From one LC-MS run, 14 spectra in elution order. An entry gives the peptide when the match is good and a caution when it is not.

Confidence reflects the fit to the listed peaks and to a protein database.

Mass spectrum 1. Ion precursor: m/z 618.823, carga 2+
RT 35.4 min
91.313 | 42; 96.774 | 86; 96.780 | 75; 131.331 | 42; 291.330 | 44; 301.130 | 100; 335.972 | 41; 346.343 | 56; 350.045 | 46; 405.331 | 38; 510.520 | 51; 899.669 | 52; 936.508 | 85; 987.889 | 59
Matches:
- YHFKTEQGVK (prob. 60%)
Ions assigned: 301.130: b2+, 936.508: y8+

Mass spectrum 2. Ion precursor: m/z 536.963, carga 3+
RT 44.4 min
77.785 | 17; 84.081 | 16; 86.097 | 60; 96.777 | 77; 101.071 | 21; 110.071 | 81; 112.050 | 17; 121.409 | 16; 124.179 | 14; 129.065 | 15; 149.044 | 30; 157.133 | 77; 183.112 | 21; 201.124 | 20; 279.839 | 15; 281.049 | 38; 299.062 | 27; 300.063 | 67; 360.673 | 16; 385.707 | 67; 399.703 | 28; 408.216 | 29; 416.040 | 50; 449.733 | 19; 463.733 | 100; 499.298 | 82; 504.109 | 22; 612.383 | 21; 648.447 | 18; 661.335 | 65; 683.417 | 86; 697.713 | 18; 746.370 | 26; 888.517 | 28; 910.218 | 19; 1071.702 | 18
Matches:
- YRVGANHQALPINR (prob. 90%)
Ions assigned: 463.733: b8++, 683.417: y6+, 499.298: y4+, 110.071: imm(H), 661.335: b6+, 86.097: imm(L/I), 399.703: b7++, 101.071: imm(Q), 612.383: y5+

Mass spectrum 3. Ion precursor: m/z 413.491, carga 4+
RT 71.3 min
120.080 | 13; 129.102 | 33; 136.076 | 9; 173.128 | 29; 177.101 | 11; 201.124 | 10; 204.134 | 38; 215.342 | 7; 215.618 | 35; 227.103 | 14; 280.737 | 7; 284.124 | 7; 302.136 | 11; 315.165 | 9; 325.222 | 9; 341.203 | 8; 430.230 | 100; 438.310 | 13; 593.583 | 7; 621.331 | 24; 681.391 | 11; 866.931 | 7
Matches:
- KPVLQDISLQVPEGK (prob. 90%)
Ions assigned: 430.230: y4+, 204.134: y2+, 215.618: y4++, 129.102: y1-H2O+, 173.128: int. IS-CO, 227.103: int. PE, 438.310: b4+, 681.391: b6+, 201.124: int. IS, 315.165: y3-H2O+, 325.222: b3+, 341.203: b6++, 284.124: int. PEG

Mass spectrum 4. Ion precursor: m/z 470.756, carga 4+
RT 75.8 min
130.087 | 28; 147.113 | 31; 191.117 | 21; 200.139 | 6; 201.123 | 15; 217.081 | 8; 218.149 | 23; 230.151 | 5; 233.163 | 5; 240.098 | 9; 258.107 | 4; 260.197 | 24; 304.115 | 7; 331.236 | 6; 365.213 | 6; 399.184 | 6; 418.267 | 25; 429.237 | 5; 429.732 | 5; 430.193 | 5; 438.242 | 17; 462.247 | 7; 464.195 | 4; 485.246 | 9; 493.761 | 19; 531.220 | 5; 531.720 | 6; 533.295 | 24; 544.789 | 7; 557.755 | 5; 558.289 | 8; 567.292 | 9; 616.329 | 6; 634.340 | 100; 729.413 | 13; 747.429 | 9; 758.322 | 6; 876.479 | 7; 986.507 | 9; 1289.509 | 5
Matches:
- KTKEEIEQFLTDSLAK (prob. 99%)
Ions assigned: 634.340: y6+, 147.113: y1+, 130.087: y1-NH3+, 418.267: y4+, 533.295: y5+, 218.149: y2+, 493.761: b8++, 201.123: y2-NH3+, 729.413: b6+, 485.246: b8-NH3++, 986.507: b8+, 240.098: int. EQ-H2O, 747.429: y7+, 567.292: b9++, 558.289: b9-H2O++, 217.081: int. TD, 304.115: int. TDS, 876.479: y8-H2O+, 365.213: b6++, 331.236: y3+, 616.329: b5+, 200.139: y2-H2O+, 429.732: b7++, 230.151: b2+, 258.107: int. EQ

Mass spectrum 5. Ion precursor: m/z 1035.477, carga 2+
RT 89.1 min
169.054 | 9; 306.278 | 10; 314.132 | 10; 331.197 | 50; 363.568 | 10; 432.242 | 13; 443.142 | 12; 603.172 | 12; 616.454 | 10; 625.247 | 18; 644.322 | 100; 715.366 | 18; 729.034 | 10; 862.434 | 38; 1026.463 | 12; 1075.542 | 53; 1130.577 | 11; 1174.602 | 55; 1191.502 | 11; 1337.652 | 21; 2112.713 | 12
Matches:
- QSEDC[Carbamidomethyl]LYVNVFAPDTPSK (prob. 90%)
Ions assigned: 644.322: y6+, 1174.602: y11+, 1075.542: y10+, 331.197: y3+, 862.434: y8+, 1337.652: y12+, 715.366: y7+, 432.242: y4+, 603.172: b5-NH3+, 1026.463: precursor-H2O++, 443.142: b4-NH3+, 1191.502: b10-NH3+, 314.132: int. PDT

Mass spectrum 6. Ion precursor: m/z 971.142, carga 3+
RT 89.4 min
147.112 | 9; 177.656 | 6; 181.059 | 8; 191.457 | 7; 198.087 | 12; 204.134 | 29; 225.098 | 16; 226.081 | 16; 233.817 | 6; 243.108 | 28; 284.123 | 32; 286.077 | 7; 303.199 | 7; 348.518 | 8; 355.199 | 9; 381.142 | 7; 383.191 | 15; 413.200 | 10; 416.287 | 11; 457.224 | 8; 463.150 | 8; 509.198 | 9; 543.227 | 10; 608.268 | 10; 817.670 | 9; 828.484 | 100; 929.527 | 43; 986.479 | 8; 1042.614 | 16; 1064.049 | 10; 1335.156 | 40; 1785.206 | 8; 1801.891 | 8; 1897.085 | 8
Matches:
- QNPGEVC[Carbamidomethyl]PAKWEEGGETLTPSLDLVGK (prob. 90%)
Ions assigned: 828.484: y8+, 929.527: y9+, 1335.156: y25++, 284.123: int. PGE, 204.134: y2+, 243.108: b2+, 226.081: b2-NH3+, 225.098: b2-H2O+, 1042.614: y10+, 383.191: int. PGEV, 416.287: y4+, 413.200: int. PSLD, 1064.049: y20++, 608.268: b6-NH3+, 147.112: y1+, 509.198: b5-NH3+, 457.224: int. C[Carbamidomethyl]PAK, 303.199: y3+

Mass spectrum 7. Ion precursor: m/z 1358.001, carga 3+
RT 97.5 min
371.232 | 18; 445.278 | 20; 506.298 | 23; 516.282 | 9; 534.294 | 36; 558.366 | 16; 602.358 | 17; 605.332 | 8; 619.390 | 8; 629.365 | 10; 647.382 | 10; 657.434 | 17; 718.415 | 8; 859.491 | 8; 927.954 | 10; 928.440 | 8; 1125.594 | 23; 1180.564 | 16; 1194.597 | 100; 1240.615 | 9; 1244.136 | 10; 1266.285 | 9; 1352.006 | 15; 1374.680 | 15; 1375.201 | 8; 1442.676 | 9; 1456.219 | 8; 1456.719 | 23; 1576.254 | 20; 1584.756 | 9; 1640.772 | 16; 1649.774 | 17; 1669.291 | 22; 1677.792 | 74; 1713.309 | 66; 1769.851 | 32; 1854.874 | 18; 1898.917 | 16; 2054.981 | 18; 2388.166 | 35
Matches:
- LYTGVLAGEQEYNFVPHVTVGQNLSDDEHSDVLGQLK (prob. 90%)
Ions assigned: 1194.597: y22++, 1677.792: y30++, 1713.309: y31++, 534.294: b5+, 2388.166: y22+, 1769.851: y32++, 1456.719: y26++ isotope, 506.298: a5+, 1125.594: y10+, 1669.291: y30-NH3++, 445.278: y4+, 1576.254: y28-NH3++, 1854.874: y17+, 371.232: y3-NH3+, 2054.981: y19+, 657.434: y6+, 558.366: y5+, 1640.772: y29-NH3++, 1374.680: y25++, 1352.006: precursor-H2O+++, 927.954: y17++, 629.365: b6-H2O+, 647.382: b6+, 1244.136: y23++, 516.282: b5-H2O+, 1442.676: y13+, 1240.615: y11+, 1584.756: y28++, 1456.219: y26++, 718.415: b7+, 859.491: y8+

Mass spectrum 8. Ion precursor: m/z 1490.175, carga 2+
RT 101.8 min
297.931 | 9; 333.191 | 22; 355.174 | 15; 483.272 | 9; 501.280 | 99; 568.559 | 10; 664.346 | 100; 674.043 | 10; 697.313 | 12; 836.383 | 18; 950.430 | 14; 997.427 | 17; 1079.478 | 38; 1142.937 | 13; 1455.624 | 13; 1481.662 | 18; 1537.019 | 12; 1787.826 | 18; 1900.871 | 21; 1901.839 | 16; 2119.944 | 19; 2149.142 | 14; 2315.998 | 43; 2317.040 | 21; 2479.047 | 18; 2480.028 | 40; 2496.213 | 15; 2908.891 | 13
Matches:
- IAGENPDYHTEDLFNAIENGDYPAWK (prob. 90%)
Ions assigned: 664.346: y5+, 501.280: y4+, 2315.998: b21+, 1079.478: y9+, 333.191: y2+, 1900.871: b17+, 2119.944: y18+, 836.383: y7+, 1481.662: precursor-NH3++, 2479.047: b22+, 997.427: b9+, 355.174: int. PAW, 950.430: y8+, 1455.624: b13+, 697.313: b7+, 483.272: y4-H2O+

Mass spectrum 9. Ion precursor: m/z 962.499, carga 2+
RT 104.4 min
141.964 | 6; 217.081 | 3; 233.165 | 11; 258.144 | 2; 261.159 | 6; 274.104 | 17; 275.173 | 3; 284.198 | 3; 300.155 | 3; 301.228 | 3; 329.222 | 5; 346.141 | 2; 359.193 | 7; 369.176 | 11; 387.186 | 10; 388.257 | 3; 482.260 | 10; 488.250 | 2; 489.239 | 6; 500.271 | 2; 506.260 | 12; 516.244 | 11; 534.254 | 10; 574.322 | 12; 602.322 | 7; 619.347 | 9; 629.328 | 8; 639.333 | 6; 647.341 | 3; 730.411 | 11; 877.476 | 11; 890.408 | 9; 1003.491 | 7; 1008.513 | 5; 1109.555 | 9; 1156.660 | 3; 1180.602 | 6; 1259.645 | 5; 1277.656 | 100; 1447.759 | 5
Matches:
- IFSEGLPATMFGVADIQK (prob. 99%)
Ions assigned: 1277.656: y12+, 274.104: int. SEG, 506.260: a5+, 574.322: y5+, 730.411: y7+, 877.476: y8+, 233.165: a2+, 516.244: b5-H2O+, 534.254: b5+, 387.186: int. SEGL, 1109.555: y10+, 619.347: a6+, 629.328: b6-H2O+, 261.159: b2+, 639.333: y12++, 1180.602: y11+, 1447.759: y14+, 1008.513: y9+, 1259.645: y12-H2O+, 275.173: y2+, 217.081: int. SE, 388.257: y3+, 300.155: int. EGL, 647.341: b6+, 258.144: y2-NH3+

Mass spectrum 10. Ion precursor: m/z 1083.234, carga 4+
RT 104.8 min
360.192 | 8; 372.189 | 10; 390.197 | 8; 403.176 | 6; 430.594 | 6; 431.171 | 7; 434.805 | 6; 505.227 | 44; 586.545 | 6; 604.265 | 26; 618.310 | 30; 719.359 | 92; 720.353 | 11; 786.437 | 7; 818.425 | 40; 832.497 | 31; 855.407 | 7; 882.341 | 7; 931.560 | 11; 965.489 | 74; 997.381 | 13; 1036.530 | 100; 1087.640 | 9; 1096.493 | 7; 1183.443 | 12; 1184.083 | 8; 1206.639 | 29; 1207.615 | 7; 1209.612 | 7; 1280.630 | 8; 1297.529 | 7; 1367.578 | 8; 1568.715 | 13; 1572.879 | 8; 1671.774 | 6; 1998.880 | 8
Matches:
- YTIVDKDTC[Carbamidomethyl]IAC[Carbamidomethyl]GAC[Carbamidomethyl]GAAAPDIYDYDDEGIAFVTLDENK (prob. 90%)
Ions assigned: 1036.530: y9+, 719.359: y6+, 965.489: y8+, 505.227: y4+, 818.425: y7+, 618.310: y5+, 1206.639: y11+, 604.265: int. PDIYD, 1568.715: b14+, 372.189: y3-H2O+, 390.197: y3+, 1998.880: b19+, 1280.630: b11+, 360.192: b3-H2O+, 1096.493: b9+

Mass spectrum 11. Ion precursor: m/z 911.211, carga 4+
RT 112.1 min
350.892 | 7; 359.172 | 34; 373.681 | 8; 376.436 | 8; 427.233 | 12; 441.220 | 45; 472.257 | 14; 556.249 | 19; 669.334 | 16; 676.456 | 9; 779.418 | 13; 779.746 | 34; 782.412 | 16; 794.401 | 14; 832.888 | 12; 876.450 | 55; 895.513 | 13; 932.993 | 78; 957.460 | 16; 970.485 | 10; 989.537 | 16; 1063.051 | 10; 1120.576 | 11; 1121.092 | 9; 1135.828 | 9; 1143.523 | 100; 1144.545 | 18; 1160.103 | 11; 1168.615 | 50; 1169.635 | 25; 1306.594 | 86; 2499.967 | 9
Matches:
- DITVHDLYGEYPNFIIDVEKEQQLLLDHER (prob. 90%)
Ions assigned: 1143.523: b10+, 1306.594: b11+, 932.993: y15++, 876.450: y14++, 1168.615: y19++, 441.220: y3+, 779.746: y19+++ isotope, 359.172: int. PNF, 556.249: y4+, 989.537: y16++, 669.334: y5+, 957.460: b8+, 782.412: y6+, 794.401: b7+, 472.257: int. PNFI, 895.513: y7+, 779.418: y19+++, 832.888: b14++, 1160.103: y19-NH3++, 1063.051: y17++

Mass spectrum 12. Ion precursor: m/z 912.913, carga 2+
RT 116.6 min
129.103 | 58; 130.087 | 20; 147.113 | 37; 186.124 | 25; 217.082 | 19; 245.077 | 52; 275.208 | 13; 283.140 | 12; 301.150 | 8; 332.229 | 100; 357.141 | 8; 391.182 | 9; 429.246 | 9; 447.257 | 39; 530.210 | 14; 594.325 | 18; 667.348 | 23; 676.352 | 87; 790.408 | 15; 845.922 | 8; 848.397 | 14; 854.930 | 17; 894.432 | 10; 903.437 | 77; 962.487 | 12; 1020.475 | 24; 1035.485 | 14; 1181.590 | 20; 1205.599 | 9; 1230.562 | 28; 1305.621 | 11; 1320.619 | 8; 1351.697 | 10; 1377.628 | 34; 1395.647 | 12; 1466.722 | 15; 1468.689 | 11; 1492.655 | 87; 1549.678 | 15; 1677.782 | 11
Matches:
- DPGSYDDIMDILVDEK (prob. 90%)
Ions assigned: 129.103: y1-H2O+, 147.113: y1+, 130.087: y1-NH3+, 1549.678: b14+, 962.487: y8+, 1468.689: y12+, 1305.621: y11+, 391.182: y3+, 357.141: b4+

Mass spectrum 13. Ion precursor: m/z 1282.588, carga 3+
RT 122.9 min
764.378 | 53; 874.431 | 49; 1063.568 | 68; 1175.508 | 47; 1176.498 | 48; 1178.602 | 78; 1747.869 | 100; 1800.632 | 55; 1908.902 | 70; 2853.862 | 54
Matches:
- GQWSVFC[Carbamidomethyl]FYPADFSFVC[Carbamidomethyl]PTELEDLQEQYAALK (prob. 60%)
Ions assigned: 1747.869: y15+, 1178.602: y10+, 1063.568: y9+, 874.431: y15++, 1175.508: b9+

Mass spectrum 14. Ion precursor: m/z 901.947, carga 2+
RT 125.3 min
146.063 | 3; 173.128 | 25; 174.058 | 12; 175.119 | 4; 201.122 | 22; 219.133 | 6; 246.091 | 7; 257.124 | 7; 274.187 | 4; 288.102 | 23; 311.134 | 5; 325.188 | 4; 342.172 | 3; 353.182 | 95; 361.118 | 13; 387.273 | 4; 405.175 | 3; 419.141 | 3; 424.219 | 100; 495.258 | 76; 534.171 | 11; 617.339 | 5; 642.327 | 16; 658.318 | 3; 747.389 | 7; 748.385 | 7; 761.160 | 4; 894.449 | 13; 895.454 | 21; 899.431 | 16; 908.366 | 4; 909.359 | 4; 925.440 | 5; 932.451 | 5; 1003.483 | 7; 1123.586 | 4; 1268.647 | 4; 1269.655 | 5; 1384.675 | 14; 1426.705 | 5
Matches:
- [Gln->pyro-Glu]-QLQAAFQESIQQAASIS (prob. 90%)
Ions assigned: 424.219: b4+, 353.182: b3+, 495.258: b5+, 201.122: y2-H2O+, 899.431: b8+, 642.327: b6+, 257.124: int. QQ, 219.133: y2+, 1426.705: b13+, 325.188: a3+, 405.175: int. FQE

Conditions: The study's record names Escherichia coli and Bacillus subtilis subsp. subtilis 6051-HGW. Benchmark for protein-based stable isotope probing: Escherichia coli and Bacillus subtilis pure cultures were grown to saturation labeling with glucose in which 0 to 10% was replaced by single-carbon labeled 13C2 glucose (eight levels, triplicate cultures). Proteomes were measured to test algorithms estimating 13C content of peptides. Peptides were generated by digestion with trypsin. Mass spectrometer: Q Exactive Plus. Fragmentation method: HCD.